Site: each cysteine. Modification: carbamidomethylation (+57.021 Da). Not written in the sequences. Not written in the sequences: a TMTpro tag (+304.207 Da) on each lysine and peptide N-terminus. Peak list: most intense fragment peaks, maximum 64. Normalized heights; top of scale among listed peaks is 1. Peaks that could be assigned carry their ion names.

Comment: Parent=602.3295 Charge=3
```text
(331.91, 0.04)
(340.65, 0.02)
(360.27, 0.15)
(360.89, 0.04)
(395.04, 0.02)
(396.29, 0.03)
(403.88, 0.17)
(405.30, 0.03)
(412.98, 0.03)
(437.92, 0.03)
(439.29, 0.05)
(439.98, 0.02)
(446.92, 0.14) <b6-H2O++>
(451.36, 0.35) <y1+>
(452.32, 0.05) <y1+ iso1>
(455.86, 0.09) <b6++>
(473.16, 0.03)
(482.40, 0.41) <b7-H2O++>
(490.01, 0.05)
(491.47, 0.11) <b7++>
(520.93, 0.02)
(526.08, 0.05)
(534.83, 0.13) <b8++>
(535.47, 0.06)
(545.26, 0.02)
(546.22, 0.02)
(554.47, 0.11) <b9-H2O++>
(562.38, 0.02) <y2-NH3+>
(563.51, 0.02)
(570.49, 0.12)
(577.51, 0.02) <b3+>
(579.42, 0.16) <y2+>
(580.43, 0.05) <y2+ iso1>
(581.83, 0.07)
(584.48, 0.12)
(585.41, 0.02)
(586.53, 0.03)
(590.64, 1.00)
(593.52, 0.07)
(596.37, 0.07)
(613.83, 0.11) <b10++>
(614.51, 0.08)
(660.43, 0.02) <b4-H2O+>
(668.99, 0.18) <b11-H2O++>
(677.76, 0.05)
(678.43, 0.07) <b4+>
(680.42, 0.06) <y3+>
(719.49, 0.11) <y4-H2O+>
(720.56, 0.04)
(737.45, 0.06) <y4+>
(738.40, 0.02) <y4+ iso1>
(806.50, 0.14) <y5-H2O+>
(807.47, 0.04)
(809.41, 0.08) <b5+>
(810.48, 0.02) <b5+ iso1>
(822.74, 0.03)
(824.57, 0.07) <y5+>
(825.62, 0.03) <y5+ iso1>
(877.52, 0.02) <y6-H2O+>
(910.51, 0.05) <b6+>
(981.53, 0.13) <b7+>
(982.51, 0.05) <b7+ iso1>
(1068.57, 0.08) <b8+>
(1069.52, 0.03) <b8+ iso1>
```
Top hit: GSQTMTASGTQK
Probability correct: 99%
Molecular formula: C62[13C]14H131N17[15N]4O26S
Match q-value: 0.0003

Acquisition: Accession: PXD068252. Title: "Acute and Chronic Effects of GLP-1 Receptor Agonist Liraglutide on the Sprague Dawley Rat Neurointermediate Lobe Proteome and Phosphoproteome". Organism(s): Rattus norvegicus. Conditions of this sample: material: neurointermediate lobe of pituitary; strain: Sprague Dawley; fraction: 12. enzyme=trypsin. Instrument used: Orbitrap Fusion Lumos. Fragmentation used: CID. Fragment tolerance: 0.5 m/z.